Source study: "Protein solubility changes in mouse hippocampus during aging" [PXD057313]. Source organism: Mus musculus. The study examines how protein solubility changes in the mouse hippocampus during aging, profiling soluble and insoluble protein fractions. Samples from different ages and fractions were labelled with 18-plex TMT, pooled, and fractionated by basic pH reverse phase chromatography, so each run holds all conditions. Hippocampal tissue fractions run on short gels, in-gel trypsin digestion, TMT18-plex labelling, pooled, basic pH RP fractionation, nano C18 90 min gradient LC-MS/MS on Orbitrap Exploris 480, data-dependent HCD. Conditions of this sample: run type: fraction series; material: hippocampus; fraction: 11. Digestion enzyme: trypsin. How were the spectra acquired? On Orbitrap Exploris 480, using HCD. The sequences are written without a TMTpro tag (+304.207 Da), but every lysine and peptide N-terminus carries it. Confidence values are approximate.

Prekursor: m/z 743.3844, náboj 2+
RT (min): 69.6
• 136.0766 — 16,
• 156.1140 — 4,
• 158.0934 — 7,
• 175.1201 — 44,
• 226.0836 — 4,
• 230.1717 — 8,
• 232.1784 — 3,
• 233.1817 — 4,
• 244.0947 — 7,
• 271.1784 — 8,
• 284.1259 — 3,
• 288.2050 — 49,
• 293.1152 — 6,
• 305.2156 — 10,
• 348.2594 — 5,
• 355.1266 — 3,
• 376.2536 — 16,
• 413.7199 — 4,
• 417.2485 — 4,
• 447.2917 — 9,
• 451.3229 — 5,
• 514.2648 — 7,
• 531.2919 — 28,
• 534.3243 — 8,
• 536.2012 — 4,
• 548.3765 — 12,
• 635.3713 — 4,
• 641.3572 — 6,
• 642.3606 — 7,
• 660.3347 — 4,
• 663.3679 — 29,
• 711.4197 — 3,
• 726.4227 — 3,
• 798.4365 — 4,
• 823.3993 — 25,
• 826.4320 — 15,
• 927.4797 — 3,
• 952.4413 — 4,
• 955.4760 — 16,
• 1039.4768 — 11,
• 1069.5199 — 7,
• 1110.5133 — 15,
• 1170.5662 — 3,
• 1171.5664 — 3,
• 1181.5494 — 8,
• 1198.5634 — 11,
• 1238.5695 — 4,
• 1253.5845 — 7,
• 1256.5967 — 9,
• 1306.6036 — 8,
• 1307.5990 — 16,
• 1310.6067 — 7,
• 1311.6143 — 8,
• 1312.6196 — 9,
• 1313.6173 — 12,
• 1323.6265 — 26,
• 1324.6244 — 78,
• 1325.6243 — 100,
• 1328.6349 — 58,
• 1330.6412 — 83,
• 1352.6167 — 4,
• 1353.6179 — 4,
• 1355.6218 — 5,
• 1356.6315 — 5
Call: AASEYENEIR
Chance of being right: 99%
Alternative assignments: none
Mods: only the fixed ones
Molecular formula: C57[13C]7H101N15[15N]2O23
Precursor mass error: +7.4 ppm
Matched intensity: 41%
Protein match: Sarcolemmal membrane-associated protein (Slmap, Q3URD3)
Taxon: Mus musculus
Stretches of unproven order: none
Interpreted peaks:
288.21,y2
175.12,y1
663.37,b4
531.29,y4
823.40,y6
955.48,b6
376.25,b1
136.08,Imm-Y
1110.51,y9
826.43,b5
1198.56,b8
1039.48,y8
305.22,cleaved tag
447.29,b2
534.32,b3
271.18,y2-17
1069.52,b7
514.26,y4-17
158.09,y1-17
348.26,a1
417.25,y3
635.37,a4
952.44,y7
660.33,y5
798.44,a5
536.20,internal-EYEN
1171.57,a8 isotope
927.48,a6
1170.57,a8